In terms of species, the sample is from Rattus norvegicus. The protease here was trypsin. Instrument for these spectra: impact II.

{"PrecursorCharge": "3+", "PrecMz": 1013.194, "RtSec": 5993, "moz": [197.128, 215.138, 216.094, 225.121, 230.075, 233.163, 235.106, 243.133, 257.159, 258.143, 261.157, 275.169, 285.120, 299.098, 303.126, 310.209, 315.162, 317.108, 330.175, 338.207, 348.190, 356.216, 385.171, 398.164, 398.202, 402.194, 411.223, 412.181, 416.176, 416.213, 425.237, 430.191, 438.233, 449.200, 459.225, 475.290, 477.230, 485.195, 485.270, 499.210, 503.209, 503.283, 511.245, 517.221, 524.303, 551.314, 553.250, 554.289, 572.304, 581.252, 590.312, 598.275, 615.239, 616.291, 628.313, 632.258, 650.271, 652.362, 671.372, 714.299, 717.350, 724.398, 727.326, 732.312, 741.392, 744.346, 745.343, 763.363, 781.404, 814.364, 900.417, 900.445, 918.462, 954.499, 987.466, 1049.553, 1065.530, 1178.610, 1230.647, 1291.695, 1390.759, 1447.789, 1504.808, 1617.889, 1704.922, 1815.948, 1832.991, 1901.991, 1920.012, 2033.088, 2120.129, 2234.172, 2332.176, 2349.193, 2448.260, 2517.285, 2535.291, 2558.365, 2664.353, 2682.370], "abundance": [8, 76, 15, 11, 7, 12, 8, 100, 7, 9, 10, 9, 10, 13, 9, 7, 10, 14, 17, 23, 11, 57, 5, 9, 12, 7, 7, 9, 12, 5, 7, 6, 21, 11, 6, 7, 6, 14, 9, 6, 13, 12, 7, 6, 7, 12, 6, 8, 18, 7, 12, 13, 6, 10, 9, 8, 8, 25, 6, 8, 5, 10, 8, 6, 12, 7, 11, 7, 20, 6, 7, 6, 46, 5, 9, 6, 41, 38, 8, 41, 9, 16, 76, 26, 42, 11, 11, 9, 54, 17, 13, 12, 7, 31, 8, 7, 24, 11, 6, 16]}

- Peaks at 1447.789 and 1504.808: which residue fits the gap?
  Taking the difference yields 57.019, in agreement with glycine (G), residue mass 57.021.

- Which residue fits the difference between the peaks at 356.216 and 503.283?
  The step is 147.067; phenylalanine (F) has residue mass 147.068 and matches it.

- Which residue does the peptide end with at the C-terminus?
  Residue: lysine (K).

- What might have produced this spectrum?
  ELLFSVDNSISQSIGGVILFHETLYQK
Confidence in the match: 99%

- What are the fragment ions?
  215.14  a(2)
225.12  b(2)-H2O
230.08  DN internal
233.16  LF-CO internal
235.11  FS internal
243.13  b(2)
257.16  y(2)-H2O
258.14  y(2)-NH3
261.16  LF internal
275.17  y(2)
285.12  SQS-H2O internal
299.10  DNS-H2O internal
303.13  SQS internal
315.16  NSI internal
317.11  DNS internal
338.21  b(3)-H2O
348.19  LFS internal
356.22  b(3)
402.19  NSIS internal
416.18  SVDN internal
416.21  SISQ internal
430.19  DNSI internal
438.23  y(3)
449.20  FSVD internal
475.29  a(4)
485.27  b(4)-H2O
503.28  b(4)
551.31  y(4)
572.30  b(5)-H2O
590.31  b(5)
652.36  y(5)
671.37  b(6)-H2O
724.40  y(12)++
781.40  y(6)
900.45  b(8)-H2O
918.46  b(8)
987.47  b(9)-H2O
1065.53  y(8)
1178.61  y(9)
1291.70  y(10)
1390.76  y(11)
1447.79  y(12)
1504.81  y(13)
1617.89  y(14)
1704.92  y(15)
1815.95  y(16)-NH3
1832.99  y(16)
1901.99  y(17)-H2O
1920.01  y(17)
2033.09  y(18)
2120.13  b(20)
2234.17  y(20)
2332.18  y(21)-NH3
2349.19  y(21)
2448.26  y(22)
2517.29  y(23)-H2O
2535.29  y(23)
2664.35  y(24)-H2O
2682.37  y(24)

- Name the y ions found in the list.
  y2, y3, y4, y5, y6, y8, y9, y10, y11, y12, y13, y14, y15, y16, y17, y18, y20, y21, y22, y23 and y24.